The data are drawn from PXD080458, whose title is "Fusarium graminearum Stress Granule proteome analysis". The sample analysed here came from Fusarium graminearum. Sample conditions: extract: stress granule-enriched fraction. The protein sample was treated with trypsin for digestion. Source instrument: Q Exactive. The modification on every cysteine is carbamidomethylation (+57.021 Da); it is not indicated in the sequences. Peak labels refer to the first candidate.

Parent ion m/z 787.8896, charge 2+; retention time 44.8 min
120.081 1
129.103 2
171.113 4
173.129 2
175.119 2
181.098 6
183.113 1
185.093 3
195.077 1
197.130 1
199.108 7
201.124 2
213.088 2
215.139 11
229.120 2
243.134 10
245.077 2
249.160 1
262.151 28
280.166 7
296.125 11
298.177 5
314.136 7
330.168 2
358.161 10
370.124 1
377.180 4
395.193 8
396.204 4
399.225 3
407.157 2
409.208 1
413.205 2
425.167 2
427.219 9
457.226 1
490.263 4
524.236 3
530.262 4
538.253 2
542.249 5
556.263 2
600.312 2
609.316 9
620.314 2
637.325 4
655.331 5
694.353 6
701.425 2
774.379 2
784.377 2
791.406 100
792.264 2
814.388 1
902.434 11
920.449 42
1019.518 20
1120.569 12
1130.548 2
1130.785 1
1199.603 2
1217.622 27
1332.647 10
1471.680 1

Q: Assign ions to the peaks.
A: {"791.406": "y7", "920.449": "y8", "262.151": "y2", "1217.622": "y11", "1019.518": "y9", "1120.569": "y10", "296.125": "int DPT-H2O", "215.139": "a2", "902.434": "y8-H2O", "243.134": "b2", "1332.647": "y12", "358.161": "b3", "609.316": "y11^2", "427.219": "int PTVE", "280.166": "int PTV-H2O", "199.108": "int PT", "314.136": "int DPT", "694.353": "y6", "181.098": "int PT-H2O", "655.331": "b6", "298.177": "int PTV", "396.204": "y7^2", "171.113": "int PT-CO", "490.263": "y4", "530.262": "int PGFLD", "377.180": "y3", "185.093": "int DP-CO", "201.124": "int TV", "784.377": "b7", "774.379": "y7-NH3", "173.129": "int TV-CO", "413.205": "int DPTV", "175.119": "y1", "245.077": "int ED", "1199.603": "y11-H2O", "538.253": "b5-H2O", "229.120": "int VE", "213.088": "int DP", "556.263": "b5", "330.168": "a3", "600.312": "y11-H2O^2", "183.113": "int TV-H2O", "120.081": "imm F"}

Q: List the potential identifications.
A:
1) LEDPTVEPGFLDSR	very high

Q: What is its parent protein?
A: Cytochrome b561 domain-containing protein (FUG_LOCUS35118, A0A4E9D2Q4, Gibberella zeae), residues 813 to 826.

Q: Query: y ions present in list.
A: y1, y2, y3, y4, y6, y7, y8, y9, y10, y11 and y12.

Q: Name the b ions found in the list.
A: b2, b3, b5, b6 and b7.

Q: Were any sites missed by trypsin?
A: Count: 0.